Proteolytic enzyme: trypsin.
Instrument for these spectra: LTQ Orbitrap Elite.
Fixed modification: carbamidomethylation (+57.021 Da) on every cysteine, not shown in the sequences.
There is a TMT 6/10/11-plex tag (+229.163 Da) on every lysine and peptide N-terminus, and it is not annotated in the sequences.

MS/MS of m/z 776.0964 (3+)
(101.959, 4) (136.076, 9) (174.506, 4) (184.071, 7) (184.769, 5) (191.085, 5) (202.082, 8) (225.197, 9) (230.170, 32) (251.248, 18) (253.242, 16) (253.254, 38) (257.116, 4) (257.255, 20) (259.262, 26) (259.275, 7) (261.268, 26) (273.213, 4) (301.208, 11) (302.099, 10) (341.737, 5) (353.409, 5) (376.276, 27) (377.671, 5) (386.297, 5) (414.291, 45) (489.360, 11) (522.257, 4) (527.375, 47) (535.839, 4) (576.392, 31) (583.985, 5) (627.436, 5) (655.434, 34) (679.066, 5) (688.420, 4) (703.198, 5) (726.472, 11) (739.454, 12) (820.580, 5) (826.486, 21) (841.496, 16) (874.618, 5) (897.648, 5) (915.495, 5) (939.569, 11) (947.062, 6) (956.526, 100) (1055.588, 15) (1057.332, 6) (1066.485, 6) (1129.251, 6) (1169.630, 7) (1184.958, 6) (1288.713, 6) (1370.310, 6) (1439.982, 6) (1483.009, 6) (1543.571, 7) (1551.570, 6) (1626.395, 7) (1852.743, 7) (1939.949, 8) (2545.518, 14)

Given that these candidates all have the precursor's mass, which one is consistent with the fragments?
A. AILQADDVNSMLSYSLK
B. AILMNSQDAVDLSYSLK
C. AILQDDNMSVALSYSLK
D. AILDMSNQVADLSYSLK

Answer: A

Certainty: 0.99
Assigned peaks: 136.076: imm Y; 184.071: int(NS-H2O); 202.082: int(NS); 230.170: tag ion; 273.213: a1+; 301.208: b1+; 302.099: int(ADD); 376.276: y1+; 386.297: a2+; 414.291: b2+; 489.360: y2+; 527.375: b3+; 576.392: y3+; 627.436: a4+; 655.434: b4+; 726.472: b5+; 739.454: y4+; 826.486: y5+; 841.496: b6+; 939.569: y6+; 956.526: b7+; 1055.588: b8+; 1169.630: b9+